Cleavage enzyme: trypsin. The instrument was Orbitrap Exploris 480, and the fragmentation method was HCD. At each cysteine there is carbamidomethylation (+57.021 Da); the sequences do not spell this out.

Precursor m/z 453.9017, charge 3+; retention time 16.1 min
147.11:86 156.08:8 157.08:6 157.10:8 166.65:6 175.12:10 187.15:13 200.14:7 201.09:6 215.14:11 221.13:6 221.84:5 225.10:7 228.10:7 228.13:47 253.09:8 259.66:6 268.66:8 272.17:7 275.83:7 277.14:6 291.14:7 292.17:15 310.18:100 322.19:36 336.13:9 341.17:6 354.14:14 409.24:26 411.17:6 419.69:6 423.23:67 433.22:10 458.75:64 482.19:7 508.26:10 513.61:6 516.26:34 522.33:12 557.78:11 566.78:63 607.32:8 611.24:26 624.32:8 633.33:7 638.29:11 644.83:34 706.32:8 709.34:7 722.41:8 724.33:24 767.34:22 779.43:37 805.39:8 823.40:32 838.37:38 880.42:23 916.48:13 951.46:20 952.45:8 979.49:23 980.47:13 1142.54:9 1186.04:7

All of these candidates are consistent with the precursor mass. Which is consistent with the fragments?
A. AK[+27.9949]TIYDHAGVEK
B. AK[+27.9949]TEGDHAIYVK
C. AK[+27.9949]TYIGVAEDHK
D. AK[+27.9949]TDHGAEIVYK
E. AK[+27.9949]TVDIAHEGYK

AK[+27.9949]TDHGAEIVYK, listed as D.

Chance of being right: 0.90
Fragment annotation:
m/z 147.11: y1
m/z 200.14: a2
m/z 201.09: internal-AE
m/z 225.10: internal-DH-CO
m/z 228.13: b2
m/z 253.09: internal-DH
m/z 291.14: b5++
m/z 292.17: y2-H2O
m/z 310.18: y2
m/z 354.14: internal-TDH
m/z 409.24: y3
m/z 419.69: b8++
m/z 458.75: y8++
m/z 516.26: y9++
m/z 522.33: y4
m/z 557.78: y10-H2O++
m/z 566.78: y10++
m/z 638.29: b6
m/z 644.83: y11++
m/z 722.41: y6
m/z 779.43: y7
m/z 838.37: b8
m/z 916.48: y8
m/z 951.46: b9